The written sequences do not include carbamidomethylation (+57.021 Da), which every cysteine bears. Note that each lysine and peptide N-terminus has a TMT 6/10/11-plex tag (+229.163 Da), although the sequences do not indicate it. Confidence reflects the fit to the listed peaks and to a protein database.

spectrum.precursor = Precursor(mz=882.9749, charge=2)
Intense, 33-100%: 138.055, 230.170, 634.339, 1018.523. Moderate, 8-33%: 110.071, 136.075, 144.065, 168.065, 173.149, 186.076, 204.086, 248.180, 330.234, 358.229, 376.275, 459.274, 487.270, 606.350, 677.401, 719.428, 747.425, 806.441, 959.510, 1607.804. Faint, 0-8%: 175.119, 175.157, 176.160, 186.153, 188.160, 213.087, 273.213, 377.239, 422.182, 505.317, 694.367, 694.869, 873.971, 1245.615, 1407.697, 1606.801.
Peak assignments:
| m/z | ion |
|---|---|
| 376.275 | y1 +K |
| 505.317 | y2 +E |
| 677.401 | y4 +AT |
| 806.441 | y5 +E |
| 1018.523 | y7 +PD |
| 358.229 | b1 +Q |
| 487.270 | b2 +E |
| 634.339 | b3 +F |
| 747.425 | b4 +I |
| 959.510 | b6 +PD |
| 330.234 | a1 |
| 459.274 | a2 |
| 606.350 | a3 |
| 719.428 | a4 |
| 873.971 | precursor-18^2 |
| 213.087 | int PD |
| 230.170 | tag ion |
Plausible peptides:
1. QEFIPDEATEK: 0.99
Modified residues: only the fixed ones
Molecular formula: C73[13C]8H127N15[15N]2O26
Calculated monoisotopic mass: 1763.9347 Da
Precursor error: +0.3 ppm
Intensity explained: 61%
Bond coverage: 8 of 10
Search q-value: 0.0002
Species: Equus caballus

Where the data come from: The origin of the sample is Equus caballus. Recorded for this sample: material: saliva; mixed conditions: acute abdominal disease and healthy horses with pooled internal standard. Proteolytic enzyme: trypsin. MS instrument: Q Exactive Plus.